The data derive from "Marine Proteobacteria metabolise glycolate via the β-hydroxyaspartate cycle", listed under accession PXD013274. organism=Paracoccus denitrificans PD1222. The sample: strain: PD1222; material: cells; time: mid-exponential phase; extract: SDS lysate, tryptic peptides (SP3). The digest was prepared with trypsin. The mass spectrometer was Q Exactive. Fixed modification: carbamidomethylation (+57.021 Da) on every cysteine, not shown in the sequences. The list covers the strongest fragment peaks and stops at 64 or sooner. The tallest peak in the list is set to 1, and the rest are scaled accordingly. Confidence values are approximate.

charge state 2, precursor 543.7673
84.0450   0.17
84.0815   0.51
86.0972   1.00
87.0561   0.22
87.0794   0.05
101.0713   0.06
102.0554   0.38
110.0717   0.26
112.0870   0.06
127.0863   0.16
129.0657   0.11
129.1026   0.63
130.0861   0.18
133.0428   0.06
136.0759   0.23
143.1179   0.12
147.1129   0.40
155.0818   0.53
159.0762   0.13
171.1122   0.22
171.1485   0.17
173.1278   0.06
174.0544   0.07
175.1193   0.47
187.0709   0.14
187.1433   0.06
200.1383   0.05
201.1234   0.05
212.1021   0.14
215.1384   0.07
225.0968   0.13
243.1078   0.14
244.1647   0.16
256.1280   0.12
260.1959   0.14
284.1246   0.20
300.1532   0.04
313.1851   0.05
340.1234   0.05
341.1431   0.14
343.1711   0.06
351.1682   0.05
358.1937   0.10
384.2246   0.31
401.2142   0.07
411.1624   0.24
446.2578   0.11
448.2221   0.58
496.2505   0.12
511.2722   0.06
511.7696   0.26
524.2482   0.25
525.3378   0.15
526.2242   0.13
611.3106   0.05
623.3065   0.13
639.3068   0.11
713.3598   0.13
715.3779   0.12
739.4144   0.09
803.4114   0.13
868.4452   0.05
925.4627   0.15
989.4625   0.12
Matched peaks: imm E-H2O at 84.0450 | imm K-NH3 at 84.0815 | imm L/I at 86.0972 | imm Q at 101.0713 | imm E at 102.0554 | a2 at 127.0863 | y1-H2O at 129.1026 | y1-NH3 at 130.0861 | y1 at 147.1129 | b2 at 155.0818 | internal-GGQ at 243.1078 | a3 at 256.1280 | b3 at 284.1246 | b4 at 341.1431 | y3 at 351.1682 | y4-CH4SO at 384.2246 | y4 at 448.2221 | parent-CH4SO++ at 511.7696 | b6 at 526.2242 | a7 at 611.3106 | b7 at 639.3068 | y8 at 803.4114 | y9-CH4SO at 868.4452 | y10 at 989.4625
Call: PGEGGQLPGM(ox)K
Estimated probability: 95%
Molecular formula: C45H75N13O16S
Theoretical neutral mass: 1085.5175 Da
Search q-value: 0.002
From protein: Glutamate synthase [NADPH] large chain (Pden_0488, A1AZA6)
Position in protein: 971-981
Species: Paracoccus denitrificans
Observed mass: 1085.520 Da
Residues the ladder does not order: G5-Q6, G9-M10